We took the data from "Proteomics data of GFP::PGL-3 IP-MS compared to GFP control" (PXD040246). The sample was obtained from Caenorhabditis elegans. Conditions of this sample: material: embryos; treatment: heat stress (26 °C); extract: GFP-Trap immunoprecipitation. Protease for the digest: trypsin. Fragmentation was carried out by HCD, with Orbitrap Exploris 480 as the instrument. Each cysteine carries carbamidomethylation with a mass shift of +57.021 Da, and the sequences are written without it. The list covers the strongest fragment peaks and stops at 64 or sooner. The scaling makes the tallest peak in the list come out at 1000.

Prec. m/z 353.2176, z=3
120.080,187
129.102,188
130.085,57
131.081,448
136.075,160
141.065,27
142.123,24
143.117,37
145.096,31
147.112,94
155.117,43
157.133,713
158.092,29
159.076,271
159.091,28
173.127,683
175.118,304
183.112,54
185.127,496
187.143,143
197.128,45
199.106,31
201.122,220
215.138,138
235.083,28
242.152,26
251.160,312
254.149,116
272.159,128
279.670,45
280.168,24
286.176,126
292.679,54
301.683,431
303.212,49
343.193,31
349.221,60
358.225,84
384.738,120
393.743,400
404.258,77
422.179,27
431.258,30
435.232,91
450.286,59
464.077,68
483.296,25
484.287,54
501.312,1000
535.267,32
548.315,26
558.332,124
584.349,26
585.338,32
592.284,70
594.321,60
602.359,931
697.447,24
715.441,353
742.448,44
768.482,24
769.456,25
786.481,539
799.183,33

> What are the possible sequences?
ASIAITPTKR - 0.99

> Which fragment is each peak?
131.081: a2, 141.065: b2-H2O, 157.133: internal-IA-CO, 158.092: y1-NH3, 159.076: b2, 173.127: internal-SI-CO, 175.118: y1, 183.112: internal-SI-H2O, 185.127: internal-IA, 187.143: internal-IT-CO, 197.128: internal-IT-H2O, 199.106: internal-TP, 201.122: internal-SI, 215.138: internal-IT, 242.152: y4-H2O^2, 251.160: y4^2, 254.149: b3-H2O, 272.159: b3, 286.176: internal-AIT, 292.679: y5-H2O^2, 301.683: y5^2, 303.212: y2, 343.193: b4, 349.221: y6-H2O^2, 358.225: y6^2, 384.738: y7-H2O^2, 393.743: y7^2, 404.258: y3, 450.286: y8^2, 483.296: y4-H2O, 484.287: y4-NH3, 501.312: y4, 584.349: y5-H2O, 585.338: y5-NH3, 602.359: y5, 715.441: y6, 769.456: y7-NH3, 786.481: y7